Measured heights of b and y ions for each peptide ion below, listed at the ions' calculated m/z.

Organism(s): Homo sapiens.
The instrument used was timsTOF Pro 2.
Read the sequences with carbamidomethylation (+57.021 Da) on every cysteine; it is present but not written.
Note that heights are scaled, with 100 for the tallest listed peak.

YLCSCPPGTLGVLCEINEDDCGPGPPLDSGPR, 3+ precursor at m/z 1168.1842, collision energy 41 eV
BEGIN PEAKS
moz: 272.172 | abundance: 67 | assignment: y2+
moz: 329.193 | abundance: 61 | assignment: y3+
moz: 496.762 | abundance: 100 | assignment: y10++
moz: 525.272 | abundance: 88 | assignment: y11++
moz: 605.288 | abundance: 67 | assignment: y12++
moz: 684.248 | abundance: 67 | assignment: b5+
moz: 741.389 | abundance: 74 | assignment: y7+
moz: 784.836 | abundance: 65 | assignment: y15++
moz: 838.442 | abundance: 66 | assignment: y8+
moz: 841.857 | abundance: 69 | assignment: y16++
moz: 992.516 | abundance: 50 | assignment: y10+
moz: 1036.423 | abundance: 53 | assignment: b9+
moz: 1049.537 | abundance: 42 | assignment: y11+
moz: 1099.478 | abundance: 96 | assignment: y20++
moz: 1149.507 | abundance: 58 | assignment: b10+
moz: 1209.568 | abundance: 34 | assignment: y12+
moz: 1305.597 | abundance: 55 | assignment: b12+
moz: 1361.626 | abundance: 57 | assignment: y26++
moz: 1410.152 | abundance: 89 | assignment: y27++
moz: 1418.681 | abundance: 55 | assignment: b13+
moz: 1533.684 | abundance: 90 | assignment: y29++
moz: 1682.708 | abundance: 44 | assignment: y16+
END PEAKS

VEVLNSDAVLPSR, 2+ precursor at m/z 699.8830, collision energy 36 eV
BEGIN PEAKS
moz: 229.118 | abundance: 33 | assignment: b2+
moz: 328.187 | abundance: 31 | assignment: b3+
moz: 359.204 | abundance: 55 | assignment: y3+
moz: 472.288 | abundance: 45 | assignment: y4+
moz: 555.314 | abundance: 31 | assignment: b5+
moz: 571.356 | abundance: 24 | assignment: y5+
moz: 642.346 | abundance: 30 | assignment: b6+
moz: 642.393 | abundance: 60 | assignment: y6+
moz: 757.373 | abundance: 34 | assignment: b7+
moz: 757.420 | abundance: 28 | assignment: y7+
moz: 828.410 | abundance: 33 | assignment: b8+
moz: 844.452 | abundance: 43 | assignment: y8+
moz: 927.478 | abundance: 44 | assignment: b9+
moz: 958.495 | abundance: 100 | assignment: y9+
moz: 1071.579 | abundance: 22 | assignment: y10+
moz: 1170.648 | abundance: 34 | assignment: y11+
END PEAKS

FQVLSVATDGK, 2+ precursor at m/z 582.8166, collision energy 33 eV
BEGIN PEAKS
moz: 276.134 | abundance: 82 | assignment: b2+
moz: 319.161 | abundance: 97 | assignment: y3+
moz: 375.203 | abundance: 36 | assignment: b3+
moz: 420.209 | abundance: 62 | assignment: y4+
moz: 491.246 | abundance: 83 | assignment: y5+
moz: 575.319 | abundance: 75 | assignment: b5+
moz: 677.346 | abundance: 69 | assignment: y7+
moz: 790.430 | abundance: 76 | assignment: y8+
moz: 889.499 | abundance: 100 | assignment: y9+
END PEAKS

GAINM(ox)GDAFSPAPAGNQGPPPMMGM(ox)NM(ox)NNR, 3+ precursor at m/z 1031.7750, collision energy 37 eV
BEGIN PEAKS
moz: 403.205 | abundance: 29 | assignment: y3+
moz: 500.194 | abundance: 100 | assignment: y8++
moz: 550.240 | abundance: 88 | assignment: y4+
moz: 560.250 | abundance: 61 | assignment: b6+
moz: 614.240 | abundance: 53 | assignment: y10++
moz: 662.767 | abundance: 76 | assignment: y11++
moz: 675.277 | abundance: 59 | assignment: b7+
moz: 711.293 | abundance: 49 | assignment: y12++
moz: 739.804 | abundance: 87 | assignment: y13++
moz: 746.314 | abundance: 63 | assignment: b8+
moz: 868.340 | abundance: 39 | assignment: y7+
moz: 973.410 | abundance: 100 | assignment: y18++
moz: 980.414 | abundance: 48 | assignment: b10+
moz: 999.380 | abundance: 12 | assignment: y8+
moz: 1057.455 | abundance: 68 | assignment: y20++
moz: 1100.971 | abundance: 72 | assignment: y21++
moz: 1148.504 | abundance: 52 | assignment: b12+
moz: 1324.526 | abundance: 26 | assignment: y11+
moz: 1421.579 | abundance: 63 | assignment: y12+
END PEAKS

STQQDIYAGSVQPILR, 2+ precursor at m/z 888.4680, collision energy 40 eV
BEGIN PEAKS
moz: 445.204 | abundance: 42 | assignment: b4+
moz: 498.340 | abundance: 63 | assignment: y4+
moz: 560.231 | abundance: 100 | assignment: b5+
moz: 626.398 | abundance: 81 | assignment: y5+
moz: 673.315 | abundance: 35 | assignment: b6+
moz: 725.467 | abundance: 29 | assignment: y6+
moz: 812.499 | abundance: 85 | assignment: y7+
moz: 836.378 | abundance: 44 | assignment: b7+
moz: 869.520 | abundance: 44 | assignment: y8+
moz: 907.416 | abundance: 51 | assignment: b8+
moz: 940.557 | abundance: 15 | assignment: y9+
moz: 964.437 | abundance: 29 | assignment: b9+
moz: 1103.621 | abundance: 24 | assignment: y10+
END PEAKS

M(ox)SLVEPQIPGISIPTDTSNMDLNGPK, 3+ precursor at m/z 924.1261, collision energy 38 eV
BEGIN PEAKS
moz: 348.159 | abundance: 39 | assignment: b3+
moz: 415.230 | abundance: 56 | assignment: y4+
moz: 576.270 | abundance: 79 | assignment: b5+
moz: 643.341 | abundance: 51 | assignment: y6+
moz: 695.319 | abundance: 42 | assignment: y13++
moz: 801.381 | abundance: 59 | assignment: b7+
moz: 914.465 | abundance: 82 | assignment: b8+
moz: 928.957 | abundance: 100 | assignment: y18++
moz: 975.456 | abundance: 50 | assignment: y9+
moz: 1076.504 | abundance: 49 | assignment: y10+
moz: 1292.579 | abundance: 27 | assignment: y12+
END PEAKS

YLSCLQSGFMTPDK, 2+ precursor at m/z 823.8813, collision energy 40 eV
BEGIN PEAKS
moz: 277.155 | abundance: 40 | assignment: b2+
moz: 359.193 | abundance: 74 | assignment: y3+
moz: 364.187 | abundance: 63 | assignment: b3+
moz: 460.240 | abundance: 18 | assignment: y4+
moz: 591.281 | abundance: 72 | assignment: y5+
moz: 637.301 | abundance: 61 | assignment: b5+
moz: 738.349 | abundance: 36 | assignment: y6+
moz: 765.360 | abundance: 64 | assignment: b6+
moz: 795.371 | abundance: 59 | assignment: y7+
moz: 852.392 | abundance: 66 | assignment: b7+
moz: 882.403 | abundance: 46 | assignment: y8+
moz: 1010.461 | abundance: 100 | assignment: y9+
moz: 1056.482 | abundance: 39 | assignment: b9+
moz: 1123.545 | abundance: 57 | assignment: y10+
moz: 1187.522 | abundance: 14 | assignment: b10+
moz: 1283.576 | abundance: 22 | assignment: y11+
moz: 1288.570 | abundance: 71 | assignment: b11+
moz: 1370.608 | abundance: 64 | assignment: y12+
END PEAKS

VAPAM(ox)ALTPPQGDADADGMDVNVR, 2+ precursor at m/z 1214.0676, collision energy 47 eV
BEGIN PEAKS
moz: 388.230 | abundance: 100 | assignment: y3+
moz: 557.275 | abundance: 70 | assignment: b6+
moz: 670.359 | abundance: 41 | assignment: b7+
moz: 771.407 | abundance: 98 | assignment: b8+
moz: 790.388 | abundance: 38 | assignment: y7+
moz: 905.415 | abundance: 35 | assignment: y8+
moz: 976.452 | abundance: 57 | assignment: y9+
END PEAKS

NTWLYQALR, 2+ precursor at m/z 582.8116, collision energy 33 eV
BEGIN PEAKS
moz: 359.240 | abundance: 13 | assignment: y3+
moz: 402.177 | abundance: 20 | assignment: b3+
moz: 487.299 | abundance: 32 | assignment: y4+
moz: 650.362 | abundance: 90 | assignment: y5+
moz: 678.325 | abundance: 21 | assignment: b5+
moz: 763.446 | abundance: 100 | assignment: y6+
moz: 949.525 | abundance: 27 | assignment: y7+
moz: 1050.573 | abundance: 18 | assignment: y8+
END PEAKS

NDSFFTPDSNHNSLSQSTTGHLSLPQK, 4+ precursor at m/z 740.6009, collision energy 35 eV
BEGIN PEAKS
moz: 230.077 | abundance: 42 | assignment: b2+
moz: 317.109 | abundance: 44 | assignment: b3+
moz: 372.224 | abundance: 64 | assignment: y3+
moz: 411.745 | abundance: 52 | assignment: y7++
moz: 464.178 | abundance: 35 | assignment: b4+
moz: 485.308 | abundance: 44 | assignment: y4+
moz: 541.304 | abundance: 58 | assignment: y10++
moz: 572.340 | abundance: 37 | assignment: y5+
moz: 584.820 | abundance: 100 | assignment: y11++
moz: 611.246 | abundance: 37 | assignment: b5+
moz: 809.346 | abundance: 23 | assignment: b7+
moz: 879.505 | abundance: 23 | assignment: y8+
moz: 917.974 | abundance: 38 | assignment: y17++
moz: 1018.511 | abundance: 21 | assignment: y19++
moz: 1124.551 | abundance: 33 | assignment: y21++
moz: 1168.632 | abundance: 29 | assignment: y11+
moz: 1175.075 | abundance: 29 | assignment: y22++
END PEAKS

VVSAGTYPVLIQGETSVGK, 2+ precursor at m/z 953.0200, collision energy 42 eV
BEGIN PEAKS
moz: 357.213 | abundance: 96 | assignment: b4+
moz: 390.235 | abundance: 97 | assignment: y4+
moz: 414.235 | abundance: 90 | assignment: b5+
moz: 491.282 | abundance: 15 | assignment: y5+
moz: 515.282 | abundance: 69 | assignment: b6+
moz: 677.346 | abundance: 98 | assignment: y7+
moz: 678.346 | abundance: 97 | assignment: b7+
moz: 775.398 | abundance: 58 | assignment: b8+
moz: 805.405 | abundance: 100 | assignment: y8+
moz: 874.467 | abundance: 45 | assignment: b9+
moz: 918.489 | abundance: 40 | assignment: y9+
moz: 987.551 | abundance: 40 | assignment: b10+
moz: 1031.573 | abundance: 95 | assignment: y10+
moz: 1130.642 | abundance: 74 | assignment: y11+
moz: 1227.694 | abundance: 99 | assignment: y12+
moz: 1228.694 | abundance: 69 | assignment: b12+
moz: 1390.758 | abundance: 42 | assignment: y13+
END PEAKS

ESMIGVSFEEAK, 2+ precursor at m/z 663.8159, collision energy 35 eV
BEGIN PEAKS
moz: 347.193 | abundance: 100 | assignment: y3+
moz: 348.122 | abundance: 55 | assignment: b3+
moz: 476.235 | abundance: 60 | assignment: y4+
moz: 623.304 | abundance: 69 | assignment: y5+
moz: 710.336 | abundance: 80 | assignment: y6+
moz: 809.404 | abundance: 40 | assignment: y7+
moz: 866.425 | abundance: 89 | assignment: y8+
moz: 979.509 | abundance: 28 | assignment: y9+
END PEAKS